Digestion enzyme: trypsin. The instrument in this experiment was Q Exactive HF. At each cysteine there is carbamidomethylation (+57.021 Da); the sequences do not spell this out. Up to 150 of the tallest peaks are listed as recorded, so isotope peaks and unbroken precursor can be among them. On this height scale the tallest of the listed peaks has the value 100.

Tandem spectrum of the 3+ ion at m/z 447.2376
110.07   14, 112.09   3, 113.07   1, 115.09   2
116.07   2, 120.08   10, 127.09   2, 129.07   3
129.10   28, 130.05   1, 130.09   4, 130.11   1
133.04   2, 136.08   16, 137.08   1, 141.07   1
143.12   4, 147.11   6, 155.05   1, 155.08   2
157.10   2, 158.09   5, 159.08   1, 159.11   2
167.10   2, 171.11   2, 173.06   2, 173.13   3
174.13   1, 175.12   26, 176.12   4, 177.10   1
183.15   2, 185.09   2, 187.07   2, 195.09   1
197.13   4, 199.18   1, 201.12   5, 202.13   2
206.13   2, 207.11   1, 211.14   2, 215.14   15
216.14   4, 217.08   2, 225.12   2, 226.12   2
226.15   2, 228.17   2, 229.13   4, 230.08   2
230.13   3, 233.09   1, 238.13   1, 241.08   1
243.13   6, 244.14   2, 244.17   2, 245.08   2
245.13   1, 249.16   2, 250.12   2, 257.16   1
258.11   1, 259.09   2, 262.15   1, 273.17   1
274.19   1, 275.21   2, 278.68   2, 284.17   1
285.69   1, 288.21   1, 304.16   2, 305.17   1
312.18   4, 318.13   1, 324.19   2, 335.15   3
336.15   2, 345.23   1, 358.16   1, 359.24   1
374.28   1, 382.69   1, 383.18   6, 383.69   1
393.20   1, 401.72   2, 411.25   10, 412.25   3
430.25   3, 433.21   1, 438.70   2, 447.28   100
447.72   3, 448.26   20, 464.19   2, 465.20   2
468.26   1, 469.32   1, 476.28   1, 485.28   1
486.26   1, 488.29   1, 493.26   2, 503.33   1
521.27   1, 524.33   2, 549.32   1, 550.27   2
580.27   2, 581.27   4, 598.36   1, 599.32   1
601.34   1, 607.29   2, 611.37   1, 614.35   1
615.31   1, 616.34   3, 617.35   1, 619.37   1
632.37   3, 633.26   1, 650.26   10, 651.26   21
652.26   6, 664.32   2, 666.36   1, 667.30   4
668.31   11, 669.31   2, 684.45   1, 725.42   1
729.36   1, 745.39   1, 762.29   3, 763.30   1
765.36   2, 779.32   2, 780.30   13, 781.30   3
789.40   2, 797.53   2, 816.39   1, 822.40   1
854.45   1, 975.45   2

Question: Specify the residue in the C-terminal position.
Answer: That is arginine (R).

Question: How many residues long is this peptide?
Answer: Its length is 11 residues.

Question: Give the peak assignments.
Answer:
immonium H: 110.07
immonium R-17: 112.09
y1-17: 158.09
y1: 175.12
y1 13C: 176.12
y3^2: 206.13
b2-18: 226.12
y2: 312.18
y3: 411.25
y3 13C: 412.25
b4: 486.26
y4: 524.33
y5: 611.37
b5: 615.31
y6: 725.42
b7: 816.39
y7: 854.45

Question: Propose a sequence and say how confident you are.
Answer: {"KDEIENSIVHR": "very high, 99%"}

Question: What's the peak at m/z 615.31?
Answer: It is b5 at m/z 615.31: the first 5 residues (KDEIE), charge 1+.

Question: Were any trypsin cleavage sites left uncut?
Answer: Cleavage did not occur after K1; the total is 1.